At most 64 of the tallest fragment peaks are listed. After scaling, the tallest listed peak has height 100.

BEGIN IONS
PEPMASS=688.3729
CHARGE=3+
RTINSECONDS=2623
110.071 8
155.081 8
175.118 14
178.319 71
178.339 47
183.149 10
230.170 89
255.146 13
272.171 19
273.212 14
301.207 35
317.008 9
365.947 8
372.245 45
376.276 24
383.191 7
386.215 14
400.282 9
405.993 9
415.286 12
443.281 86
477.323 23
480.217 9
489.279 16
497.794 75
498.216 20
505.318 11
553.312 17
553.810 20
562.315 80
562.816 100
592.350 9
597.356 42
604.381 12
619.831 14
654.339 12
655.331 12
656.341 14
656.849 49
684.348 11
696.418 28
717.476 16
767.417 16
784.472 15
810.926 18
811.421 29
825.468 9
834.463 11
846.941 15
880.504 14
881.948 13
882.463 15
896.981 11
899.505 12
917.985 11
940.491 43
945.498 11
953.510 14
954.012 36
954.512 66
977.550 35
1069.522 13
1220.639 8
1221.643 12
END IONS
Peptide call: [+229.1629]-AAAPGVEDEPLLRENPR, 99%
Theoretical neutral mass: 2062.1010 Da
Matched intensity: 64%
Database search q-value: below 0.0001
Order taken from the database: P4-G5, P10-E14
Fragment annotation: {"y1": 175.118, "y2": 272.171, "y3": 386.215, "y8++": 497.794, "y9++": 562.315, "y10++": 619.831, "y11++": 684.348, "y14++": 810.926, "y16++": 881.948, "b1": 301.207, "b2": 372.245, "b3": 443.281, "b5": 597.356, "b6": 696.418, "b7": 825.468, "b8": 940.491, "b9": 1069.522, "y2-NH3": 255.146, "y5-NH3": 654.339, "y6-NH3": 767.417, "y7-NH3": 880.504, "y8-NH3": 977.550, "y8-NH3++": 489.279, "y9-H2O++": 553.312, "y10-H2O": 1220.639, "a1": 273.212, "a3": 415.286, "int. PG": 155.081, "int. PGVE": 383.191, "int. PGVED": 498.216, "intact tag": 230.170, "y9-H2O++ M+1": 553.810, "y9++ M+1": 562.816, "y14++ M+1": 811.421, "y10-H2O M+1": 1221.643}

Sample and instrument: Sample origin: Homo sapiens. Recorded for this sample: material: cultured cells. Peptides were produced with trypsin as the protease. Run on Orbitrap Fusion Lumos, fragmented with HCD.